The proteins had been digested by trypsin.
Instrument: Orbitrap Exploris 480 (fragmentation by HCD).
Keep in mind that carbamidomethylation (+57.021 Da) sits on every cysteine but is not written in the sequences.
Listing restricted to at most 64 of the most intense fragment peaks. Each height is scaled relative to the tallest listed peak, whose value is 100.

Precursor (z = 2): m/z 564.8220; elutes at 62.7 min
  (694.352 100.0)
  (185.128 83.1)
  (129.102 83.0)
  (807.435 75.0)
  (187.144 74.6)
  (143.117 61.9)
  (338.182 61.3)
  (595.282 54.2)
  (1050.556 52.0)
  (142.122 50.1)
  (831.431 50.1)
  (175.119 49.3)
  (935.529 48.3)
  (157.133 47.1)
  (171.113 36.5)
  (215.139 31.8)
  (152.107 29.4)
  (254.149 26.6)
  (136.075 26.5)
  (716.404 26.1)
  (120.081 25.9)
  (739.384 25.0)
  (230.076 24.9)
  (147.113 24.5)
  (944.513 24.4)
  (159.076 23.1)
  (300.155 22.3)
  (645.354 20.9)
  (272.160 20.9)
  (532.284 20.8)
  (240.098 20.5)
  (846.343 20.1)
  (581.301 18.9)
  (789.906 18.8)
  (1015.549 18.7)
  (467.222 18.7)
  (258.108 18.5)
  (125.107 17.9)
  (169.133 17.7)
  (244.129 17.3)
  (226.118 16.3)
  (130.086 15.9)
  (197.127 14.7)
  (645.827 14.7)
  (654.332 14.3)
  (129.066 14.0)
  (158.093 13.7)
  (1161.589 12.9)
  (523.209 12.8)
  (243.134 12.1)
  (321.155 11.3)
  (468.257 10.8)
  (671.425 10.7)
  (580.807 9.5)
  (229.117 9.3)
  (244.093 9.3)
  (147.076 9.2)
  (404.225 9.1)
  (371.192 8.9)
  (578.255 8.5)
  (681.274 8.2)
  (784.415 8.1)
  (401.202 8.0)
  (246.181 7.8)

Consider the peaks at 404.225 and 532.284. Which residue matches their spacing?
They sit 128.059 apart, and that matches glutamine (Q) (residue mass 128.059).

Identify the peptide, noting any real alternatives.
{"IAIDAIQAASR": "confident, 99%"}

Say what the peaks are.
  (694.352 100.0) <?>
  (185.128 83.1) <b2>
  (129.102 83.0) <?>
  (807.435 75.0) <?>
  (187.144 74.6) <?>
  (143.117 61.9) <?>
  (338.182 61.3) <?>
  (595.282 54.2) <?>
  (1050.556 52.0) <?>
  (142.122 50.1) <?>
  (831.431 50.1) <y8>
  (175.119 49.3) <y1>
  (935.529 48.3) <?>
  (157.133 47.1) <a2>
  (171.113 36.5) <?>
  (215.139 31.8) <?>
  (152.107 29.4) <?>
  (254.149 26.6) <?>
  (136.075 26.5) <?>
  (716.404 26.1) <y7>
  (120.081 25.9) <?>
  (739.384 25.0) <?>
  (230.076 24.9) <?>
  (147.113 24.5) <?>
  (944.513 24.4) <y9>
  (159.076 23.1) <?>
  (300.155 22.3) <?>
  (645.354 20.9) <?>
  (272.160 20.9) <?>
  (532.284 20.8) <y5>
  (240.098 20.5) <?>
  (846.343 20.1) <?>
  (581.301 18.9) <?>
  (789.906 18.8) <?>
  (1015.549 18.7) <y10>
  (467.222 18.7) <?>
  (258.108 18.5) <?>
  (125.107 17.9) <?>
  (169.133 17.7) <?>
  (244.129 17.3) <?>
  (226.118 16.3) <?>
  (130.086 15.9) <?>
  (197.127 14.7) <?>
  (645.827 14.7) <?>
  (654.332 14.3) <?>
  (129.066 14.0) <?>
  (158.093 13.7) <y1-NH3>
  (1161.589 12.9) <?>
  (523.209 12.8) <?>
  (243.134 12.1) <?>
  (321.155 11.3) <?>
  (468.257 10.8) <?>
  (671.425 10.7) <?>
  (580.807 9.5) <?>
  (229.117 9.3) <?>
  (244.093 9.3) <?>
  (147.076 9.2) <?>
  (404.225 9.1) <y4>
  (371.192 8.9) <?>
  (578.255 8.5) <?>
  (681.274 8.2) <?>
  (784.415 8.1) <?>
  (401.202 8.0) <?>
  (246.181 7.8) <?>

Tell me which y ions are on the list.
y1, y4, y5, y7, y8, y9 and y10.

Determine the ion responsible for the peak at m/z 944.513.
m/z 944.513 represents y9, namely the last 9 residues (IDAIQAASR), charge 1+.

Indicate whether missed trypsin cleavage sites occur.
No missed cleavages.

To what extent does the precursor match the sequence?
From the calculated m/z, 564.8222, an error of -0.4 ppm follows.